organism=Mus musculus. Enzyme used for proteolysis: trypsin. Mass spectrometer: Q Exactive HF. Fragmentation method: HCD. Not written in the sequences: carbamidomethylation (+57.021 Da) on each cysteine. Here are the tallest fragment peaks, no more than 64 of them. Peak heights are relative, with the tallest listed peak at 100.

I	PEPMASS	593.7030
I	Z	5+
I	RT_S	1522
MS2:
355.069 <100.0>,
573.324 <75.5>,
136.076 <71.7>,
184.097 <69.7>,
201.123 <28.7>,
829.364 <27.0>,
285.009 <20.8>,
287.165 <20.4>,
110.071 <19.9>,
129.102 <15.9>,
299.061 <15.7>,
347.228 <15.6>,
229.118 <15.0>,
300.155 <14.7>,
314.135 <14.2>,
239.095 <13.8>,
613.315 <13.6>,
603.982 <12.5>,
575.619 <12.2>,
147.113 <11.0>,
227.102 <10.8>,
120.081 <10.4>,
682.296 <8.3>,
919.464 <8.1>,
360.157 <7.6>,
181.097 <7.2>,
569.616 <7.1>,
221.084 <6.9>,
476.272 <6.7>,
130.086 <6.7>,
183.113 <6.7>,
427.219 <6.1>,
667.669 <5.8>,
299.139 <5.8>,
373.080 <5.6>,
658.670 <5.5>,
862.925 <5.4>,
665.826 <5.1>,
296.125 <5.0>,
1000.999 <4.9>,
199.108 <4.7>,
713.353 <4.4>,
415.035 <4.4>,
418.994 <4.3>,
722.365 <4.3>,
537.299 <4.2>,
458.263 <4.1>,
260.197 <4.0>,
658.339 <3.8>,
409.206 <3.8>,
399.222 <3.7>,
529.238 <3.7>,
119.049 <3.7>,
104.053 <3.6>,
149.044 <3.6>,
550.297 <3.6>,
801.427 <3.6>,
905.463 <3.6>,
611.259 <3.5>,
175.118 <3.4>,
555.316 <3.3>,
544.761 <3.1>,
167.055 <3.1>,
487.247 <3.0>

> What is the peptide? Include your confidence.
DLALHQTGHNSGVIHSGIYYK(succ)PESLK
Certainty: 0.99

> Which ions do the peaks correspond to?
- y5, 573.324
- imm Y, 136.076
- a2, 201.123
- y5^2, 287.165
- imm H, 110.071
- y1-18, 129.102
- y3, 347.228
- b2, 229.118
- b3, 300.155
- PES internal, 314.135
- b18^3, 613.315
- b17^3, 575.619
- y1, 147.113
- PE internal, 227.102
- b18^2, 919.464
- y4, 476.272
- y1-17, 130.086
- PESL internal, 427.219
- b19^3, 667.669
- b17^2, 862.925
- b13^2, 665.826
- PES-18 internal, 296.125
- b19^2, 1000.999
- PE-28 internal, 199.108
- b14^2, 722.365
- y4-18, 458.263
- y2, 260.197
- b5, 550.297
- y6, 801.427
- y5-18, 555.316
- b9^2, 487.247

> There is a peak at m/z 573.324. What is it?
The peak at m/z 573.324 is y5: the last 5 residues (PESLK), charge 1+.

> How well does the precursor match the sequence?
The calculated m/z equals 593.7028; accordingly, the error equals +0.3 ppm.

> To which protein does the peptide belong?
L-2-hydroxyglutarate dehydrogenase, mitochondrial (L2hgdh, Q91YP0), residues 85 to 110.

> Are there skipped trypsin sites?
No missed cleavages.